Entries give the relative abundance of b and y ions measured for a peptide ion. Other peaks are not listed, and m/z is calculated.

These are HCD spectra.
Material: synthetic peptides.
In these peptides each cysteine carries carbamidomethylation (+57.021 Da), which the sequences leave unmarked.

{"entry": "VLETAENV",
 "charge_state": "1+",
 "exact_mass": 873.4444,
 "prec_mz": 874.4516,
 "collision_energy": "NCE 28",
 "MZ": [514.2871,643.3297,213.1598,342.2024,232.1292,443.2500,757.3727,533.2566,361.1718,432.2089,662.2991],
 "relInt": [100,80,74,59,41,40,40,29,25,19,16],
 "ion": ["b5+","b6+","b2+","b3+","y2+","b4+","b7+","y5+","y3+","y4+","y6+"]}

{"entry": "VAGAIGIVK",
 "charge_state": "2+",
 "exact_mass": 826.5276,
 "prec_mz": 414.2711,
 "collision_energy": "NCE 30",
 "MZ": [657.4294,728.4665,171.1128,299.1714,416.2867,246.1812,412.2554,529.3708,228.1343,147.1128,600.4079,469.2769,359.2653,582.3610],
 "relInt": [100,77,36,24,22,16,15,15,8,7,6,5,4,4],
 "ion": ["y7+","y8+","b2+","b4+","y4+","y2+","b5+","y5+","b3+","y1+","y6+","b6+","y3+","b7+"]}

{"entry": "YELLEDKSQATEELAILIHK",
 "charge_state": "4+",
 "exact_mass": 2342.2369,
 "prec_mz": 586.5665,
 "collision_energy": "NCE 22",
 "MZ": [684.3843,293.1132,646.6896,608.9949,727.3985,406.1973,623.4239,694.4610,510.3398,519.2813,565.9807,768.8569,147.1128,397.2558,404.2762,583.8426,619.3611,648.3239,860.9174,912.9887,284.1717,527.6384,553.7719,704.3356,726.9065,825.3989,969.5308],
 "relInt": [100,36,31,16,11,9,5,5,4,4,4,4,2,2,2,2,2,2,2,2,1,1,1,1,1,1,1],
 "ion": ["y18+++","b2+","y17+++","y16+++","y19+++","b3+","y5+","y6+","y4+","b4+","y15+++","b13++","y1+","y3+","y7++","y10++","y11++","b5+","b15++","y16++","y2+","y14+++","b9++","b12++","y13++","b14++","y17++"]}

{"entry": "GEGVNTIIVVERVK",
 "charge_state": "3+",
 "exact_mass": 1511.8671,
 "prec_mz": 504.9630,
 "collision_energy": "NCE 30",
 "MZ": [842.5458,663.9088,729.4617,187.0713,630.3933,585.8639,531.3250,955.6299,244.0928,528.8424,402.2823,421.7766,478.3186,635.3981,1056.6776,147.1128,365.2345,315.7003,1170.7205,246.1812,343.1612,558.2518,671.3359],
 "relInt": [100,89,72,53,46,45,19,18,14,12,9,9,8,7,7,5,5,4,3,2,2,2,2],
 "ion": ["y7+","y12++","y6+","b2+","y5+","y10++","y4+","y8+","b3+","y9++","y3+","y7++","y8++","y11++","y9+","y1+","y6++","y5++","y10+","y2+","b4+","b6+","b7+"]}

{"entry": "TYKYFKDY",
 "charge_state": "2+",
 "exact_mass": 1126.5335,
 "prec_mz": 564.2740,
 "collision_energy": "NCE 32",
 "MZ": [863.4298,425.2031,735.3348,572.2715,182.0812,297.1081,556.2766,432.2185,265.1183,473.7371,703.3450,513.7502,393.2133,1026.4932,416.2236],
 "relInt": [100,76,61,53,37,36,36,33,26,22,18,17,14,12,5],
 "ion": ["y6+","y3+","y5+","y4+","y1+","y2+","b4+","y6++","b2+","b7++","b5+","y7++","b3+","y7+","b6++"]}